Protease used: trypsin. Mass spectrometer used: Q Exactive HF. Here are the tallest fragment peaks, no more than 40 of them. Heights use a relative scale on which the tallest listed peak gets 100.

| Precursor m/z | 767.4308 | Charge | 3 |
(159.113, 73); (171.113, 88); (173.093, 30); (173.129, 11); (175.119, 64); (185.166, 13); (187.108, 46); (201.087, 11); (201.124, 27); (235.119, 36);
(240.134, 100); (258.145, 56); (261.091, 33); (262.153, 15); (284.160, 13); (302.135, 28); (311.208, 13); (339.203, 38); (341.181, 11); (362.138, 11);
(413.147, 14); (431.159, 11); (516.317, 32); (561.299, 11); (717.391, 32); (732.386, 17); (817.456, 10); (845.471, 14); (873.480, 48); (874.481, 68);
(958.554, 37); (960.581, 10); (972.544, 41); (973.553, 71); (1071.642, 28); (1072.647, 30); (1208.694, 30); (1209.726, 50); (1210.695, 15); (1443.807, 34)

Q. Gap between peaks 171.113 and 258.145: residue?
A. The residue mass of serine (S) is 87.032, which matches the gap of 87.032.

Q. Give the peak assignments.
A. 159.113 is int. SV-CO, 171.113 is b2, 173.093 is int. TA, 173.129 is int. IS-CO, 175.119 is y1, 187.108 is int. SV, 201.087 is int. AE, 201.124 is int. IS, 235.119 is int. PH, 240.134 is b3-H2O, 258.145 is b3, 302.135 is int. TAE, 339.203 is b4-H2O, 516.317 is y4, 732.386 is y6, 845.471 is y7, 958.554 is y8, 972.544 is y17^2, 1071.642 is y9, 1072.647 is y9 M+1, 1208.694 is y10

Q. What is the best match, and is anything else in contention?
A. GISVTAEVTPHHLLLTDELVR
Confidence in the match: highly likely
Likely interfering peptide: METSIVGVGVGITDR/2 at m/z 767.40, with 261.091 is b2, 362.138 is b3, 561.299 is y5, 717.391 is y7, 873.480 is y9